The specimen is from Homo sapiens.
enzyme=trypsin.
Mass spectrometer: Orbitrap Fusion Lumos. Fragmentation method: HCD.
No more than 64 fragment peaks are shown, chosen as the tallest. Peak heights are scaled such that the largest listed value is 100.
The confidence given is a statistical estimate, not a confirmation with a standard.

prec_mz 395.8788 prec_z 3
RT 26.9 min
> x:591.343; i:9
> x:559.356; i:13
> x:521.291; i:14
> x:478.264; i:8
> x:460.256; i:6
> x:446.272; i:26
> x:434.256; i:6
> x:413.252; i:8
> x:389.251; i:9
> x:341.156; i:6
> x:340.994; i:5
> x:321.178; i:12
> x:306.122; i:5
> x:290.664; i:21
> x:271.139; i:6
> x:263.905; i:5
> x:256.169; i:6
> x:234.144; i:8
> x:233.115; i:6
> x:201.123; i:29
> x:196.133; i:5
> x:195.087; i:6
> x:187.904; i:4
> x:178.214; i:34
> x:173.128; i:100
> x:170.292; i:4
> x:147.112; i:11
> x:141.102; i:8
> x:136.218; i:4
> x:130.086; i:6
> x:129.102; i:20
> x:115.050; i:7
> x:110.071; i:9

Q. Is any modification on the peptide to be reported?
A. Yes - a diglycine remnant of ubiquitin on K4.

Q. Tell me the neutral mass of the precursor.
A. 1184.615 Da, which is the difference m/z − 1.00728 multiplied by 3.

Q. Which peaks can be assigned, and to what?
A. y1 147.112, y2 234.144, y3 321.178, y4 434.256, y5 521.291, b2 195.087, y1-H2O 129.102, y1-NH3 130.086, b3-H2O 306.122, imm H 110.071

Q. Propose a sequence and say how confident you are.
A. HGEK[+114.0429]VSLSSK
Confidence: firm
Alternative assignments: n/a